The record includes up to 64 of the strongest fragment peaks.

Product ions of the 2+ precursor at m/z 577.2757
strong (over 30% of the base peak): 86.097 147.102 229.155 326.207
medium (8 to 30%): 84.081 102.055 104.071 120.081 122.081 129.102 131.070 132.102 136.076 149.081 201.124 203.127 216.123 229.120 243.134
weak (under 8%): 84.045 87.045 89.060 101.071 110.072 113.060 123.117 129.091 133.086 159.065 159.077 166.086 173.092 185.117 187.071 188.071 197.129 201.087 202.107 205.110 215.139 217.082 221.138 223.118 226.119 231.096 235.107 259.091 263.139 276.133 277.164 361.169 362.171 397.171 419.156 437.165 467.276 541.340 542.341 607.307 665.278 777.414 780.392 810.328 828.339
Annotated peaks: 84.045: immonium E-H2O, 86.097: immonium L/I, 102.055: immonium E, 120.081: immonium F, 132.102: y1, 136.076: immonium Y, 201.124: a2, 229.120: b2, 229.155: y2, 326.207: y3, 437.165: internal SFSD, 665.278: b6, 810.328: b7-H2O, 828.339: b7
Proposed peptide: VESFSDYPPL
Assignment confidence: 98%
Formula: C54H76N10O18
Calculated monoisotopic mass: 1152.5339 Da
Precursor mass error: +2.5 ppm
Explained intensity: 42%
Bonds covered: 5 of 9

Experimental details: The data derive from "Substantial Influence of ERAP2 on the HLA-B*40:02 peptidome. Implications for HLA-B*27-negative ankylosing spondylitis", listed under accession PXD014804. Sample: Homo sapiens. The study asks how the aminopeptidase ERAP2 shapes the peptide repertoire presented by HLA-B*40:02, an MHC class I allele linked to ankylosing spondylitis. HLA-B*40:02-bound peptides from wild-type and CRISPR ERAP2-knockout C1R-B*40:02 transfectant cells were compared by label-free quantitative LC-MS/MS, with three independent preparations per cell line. HLA class I peptides immunopurified from 1x10^9 cells with W6/32 antibody, eluted with 1% TFA, 5 kDa filtered; Reprosil C18-Aqua capillary column, 180 min 7-40% acetonitrile gradient, Q Exactive Plus data-dependent MS/MS. The sample: strain: HMy2.C1R transfected with HLA-B*40:02; material: B lymphoblastoid cells; extract: HLA class I-bound peptides (W6/32 immunoaffinity, acid elution). Data were acquired on peptides that had not been treated with a protease. Spectra were acquired by HCD fragmentation.